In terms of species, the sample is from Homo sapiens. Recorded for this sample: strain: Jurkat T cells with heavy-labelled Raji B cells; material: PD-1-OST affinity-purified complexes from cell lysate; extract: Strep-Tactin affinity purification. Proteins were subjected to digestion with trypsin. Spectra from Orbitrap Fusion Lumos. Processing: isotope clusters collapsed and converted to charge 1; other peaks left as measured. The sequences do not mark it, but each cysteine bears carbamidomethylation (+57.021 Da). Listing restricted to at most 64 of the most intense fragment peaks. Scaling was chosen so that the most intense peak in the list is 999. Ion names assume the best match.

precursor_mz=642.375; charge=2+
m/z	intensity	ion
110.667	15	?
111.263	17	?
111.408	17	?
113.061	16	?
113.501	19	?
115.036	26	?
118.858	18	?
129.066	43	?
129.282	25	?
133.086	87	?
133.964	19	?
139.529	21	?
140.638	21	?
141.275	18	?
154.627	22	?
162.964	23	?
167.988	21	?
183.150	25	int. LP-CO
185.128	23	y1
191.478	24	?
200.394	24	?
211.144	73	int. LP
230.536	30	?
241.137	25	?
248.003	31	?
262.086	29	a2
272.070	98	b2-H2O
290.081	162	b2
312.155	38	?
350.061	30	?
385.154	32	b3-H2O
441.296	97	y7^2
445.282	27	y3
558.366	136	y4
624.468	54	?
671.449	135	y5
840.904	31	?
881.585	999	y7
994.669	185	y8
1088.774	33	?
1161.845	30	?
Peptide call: ECLPLIIFLR[Label:13C(6)15N(4)]
Match confidence: 0.99
Theoretical neutral mass: 1282.7347 Da
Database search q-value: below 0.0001
From protein: Small ribosomal subunit protein eS4, X isoform (RPS4X, P62701)
Observed mass: 1282.735 Da
Stretches of unproven order: E1-C2, P4-L5, F8-L9